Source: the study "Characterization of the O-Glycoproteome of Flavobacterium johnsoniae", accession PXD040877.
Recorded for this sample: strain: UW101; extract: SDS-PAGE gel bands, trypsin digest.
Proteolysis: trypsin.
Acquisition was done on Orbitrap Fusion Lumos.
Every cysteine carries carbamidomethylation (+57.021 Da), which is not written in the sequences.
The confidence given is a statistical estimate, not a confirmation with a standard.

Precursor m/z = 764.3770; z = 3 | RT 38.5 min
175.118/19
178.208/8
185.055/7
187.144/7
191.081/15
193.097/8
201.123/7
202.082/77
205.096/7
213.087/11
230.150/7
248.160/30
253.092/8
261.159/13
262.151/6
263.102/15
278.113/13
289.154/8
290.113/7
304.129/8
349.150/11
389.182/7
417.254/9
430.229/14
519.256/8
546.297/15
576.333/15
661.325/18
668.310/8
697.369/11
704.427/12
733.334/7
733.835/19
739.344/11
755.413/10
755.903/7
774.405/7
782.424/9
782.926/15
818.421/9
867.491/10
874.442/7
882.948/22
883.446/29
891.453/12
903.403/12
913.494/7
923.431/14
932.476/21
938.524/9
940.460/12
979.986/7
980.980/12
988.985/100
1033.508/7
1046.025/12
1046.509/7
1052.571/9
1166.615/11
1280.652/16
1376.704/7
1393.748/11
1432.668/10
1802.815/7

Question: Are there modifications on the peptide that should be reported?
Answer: No reportable modification.

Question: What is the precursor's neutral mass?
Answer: 2290.109 Da = 3 × (m/z − 1.00728).

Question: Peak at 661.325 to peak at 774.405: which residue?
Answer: The spacing of 113.080 matches leucine or isoleucine (L/I), whose residue mass is 113.084.

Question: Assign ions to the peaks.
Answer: y1 +R = 175.118, y4 +GGK = 417.254, y5 +E = 546.297, y6 +D = 661.325, y7 +I = 774.405, y9 +GT = 932.476, y15²⁺ = 818.421, y16²⁺ +E = 882.948, y17²⁺ +D = 940.460, y18²⁺ +P = 988.985, b2 +SN = 202.082, y16-NH3²⁺ = 874.442, y18-H2O²⁺ = 979.986, b2-NH3 = 185.055, y16²⁺ iso1 = 883.446

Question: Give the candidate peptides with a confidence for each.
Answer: SNLPDEAFRDTIGTIDEGGKR
Confidence in the match: firm

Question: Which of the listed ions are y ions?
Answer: y1, y4, y5, y6, y7, y9, y15, y16, y17 and y18.

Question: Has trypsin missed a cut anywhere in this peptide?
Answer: 2 missed: after R9 and K20.

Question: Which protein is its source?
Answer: 4Fe-4S ferredoxin, iron-sulfur binding domain protein (Fjoh_2539, A5FGW2), residues 2 to 22.

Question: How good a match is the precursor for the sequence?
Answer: Calculated m/z 764.3803 implies an error of -4.3 ppm.